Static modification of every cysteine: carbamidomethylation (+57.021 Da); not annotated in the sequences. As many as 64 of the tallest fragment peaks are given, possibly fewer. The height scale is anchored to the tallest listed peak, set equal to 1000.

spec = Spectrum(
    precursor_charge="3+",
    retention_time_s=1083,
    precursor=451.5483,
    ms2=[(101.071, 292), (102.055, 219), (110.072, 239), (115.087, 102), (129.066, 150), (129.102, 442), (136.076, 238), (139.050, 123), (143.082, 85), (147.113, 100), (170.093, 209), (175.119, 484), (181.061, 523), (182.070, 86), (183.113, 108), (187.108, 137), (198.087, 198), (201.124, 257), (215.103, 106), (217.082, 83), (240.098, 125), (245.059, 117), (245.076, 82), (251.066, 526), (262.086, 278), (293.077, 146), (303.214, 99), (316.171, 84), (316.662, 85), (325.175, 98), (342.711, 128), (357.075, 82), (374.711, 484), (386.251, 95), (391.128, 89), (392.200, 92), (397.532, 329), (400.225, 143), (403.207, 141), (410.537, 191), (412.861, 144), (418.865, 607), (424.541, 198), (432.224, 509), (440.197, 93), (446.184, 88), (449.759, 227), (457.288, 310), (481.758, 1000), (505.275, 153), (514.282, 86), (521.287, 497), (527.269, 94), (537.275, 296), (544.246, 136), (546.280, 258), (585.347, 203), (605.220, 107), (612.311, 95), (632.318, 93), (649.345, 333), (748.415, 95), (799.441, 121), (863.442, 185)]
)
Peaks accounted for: 175.119 [y1 +R], 303.214 [y2 +K], 521.287 [y4 +AM[+15.9949]], 649.345 [y5 +Q], 325.175 [y5^2], 748.415 [y6 +V], 374.711 [y6^2], 863.442 [y7 +D], 432.224 [y7^2], 481.758 [y8^2 +V], 546.280 [y9^2 +E], 262.086 [b2 +NM[+15.9949]], 391.128 [b3 +E], 605.220 [b5 +VD], 386.251 [y3-CH4SO], 457.288 [y4-CH4SO], 585.347 [y5-CH4SO], 632.318 [y5-NH3], 316.662 [y5-NH3^2], 342.711 [y6-CH4SO^2], 799.441 [y7-CH4SO], 400.225 [y7-CH4SO^2], 449.759 [y8-CH4SO^2], 514.282 [y9-CH4SO^2], 537.275 [y9-H2O^2], 198.087 [b2-CH4SO], 245.059 [b2-NH3], 101.071 [imm Q], 102.055 [imm E]
Best hit: NM[+15.9949]EVDVQAM[+15.9949]KR (firm)
PTMs: oxidation on M2 and oxidation on M9
Elemental formula: C53H93N17O20S2
Mass error: +0.5 ppm
Matched intensity: 53%
Backbone bonds with an ion: 8 of 10
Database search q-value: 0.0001
Observed mass: 1351.623 Da

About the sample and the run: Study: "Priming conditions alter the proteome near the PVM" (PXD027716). The material is from Mus musculus. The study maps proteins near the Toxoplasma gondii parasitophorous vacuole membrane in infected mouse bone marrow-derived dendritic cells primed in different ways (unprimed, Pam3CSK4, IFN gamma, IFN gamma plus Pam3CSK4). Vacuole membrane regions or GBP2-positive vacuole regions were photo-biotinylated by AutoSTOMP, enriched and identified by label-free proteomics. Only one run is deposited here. Recorded for this sample: strain: T. gondii ME49 expressing GFP and luciferase; material: bone marrow-derived dendritic cells; treatment: Toxoplasma gondii infection; time: 2 h post-infection. Digested with trypsin. Instrument: Q Exactive HF (fragmentation by HCD).